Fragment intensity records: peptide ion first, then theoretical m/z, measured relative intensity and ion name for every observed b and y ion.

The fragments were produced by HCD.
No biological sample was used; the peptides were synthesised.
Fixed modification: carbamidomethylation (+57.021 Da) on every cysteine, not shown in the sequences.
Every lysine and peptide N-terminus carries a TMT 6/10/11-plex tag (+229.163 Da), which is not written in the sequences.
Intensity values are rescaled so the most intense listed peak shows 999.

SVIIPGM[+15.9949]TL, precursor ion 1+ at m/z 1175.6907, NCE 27
317.202 20 b1
416.271 70 b2
529.355 310 b3
534.259 170 y5
642.439 999 b4
647.343 50 y6
739.492 10 b5
796.513 20 b6
943.548 30 b7
1044.596 20 b8

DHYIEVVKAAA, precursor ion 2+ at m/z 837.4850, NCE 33
345.197 999 b1
482.256 320 b2
589.387 180 y4
645.319 300 b3
688.456 170 y5
721.924 410 b8^2+
757.443 420 b9^2+
758.403 200 b4
787.524 130 y6
792.961 300 b10^2+
887.446 330 b5
916.567 150 y7
986.514 180 b6
1029.651 220 y8
1085.583 140 b7
1329.773 120 y10

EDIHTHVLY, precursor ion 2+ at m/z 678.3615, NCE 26
413.219 30 b5^2+
474.240 90 b2
481.748 599 b6^2+
531.293 999 y4
587.324 60 b3
587.825 649 b8^2+
632.340 30 y5
724.383 100 b4
769.399 10 y6
825.430 140 b5
882.483 30 y7
962.489 40 b6
1061.558 10 b7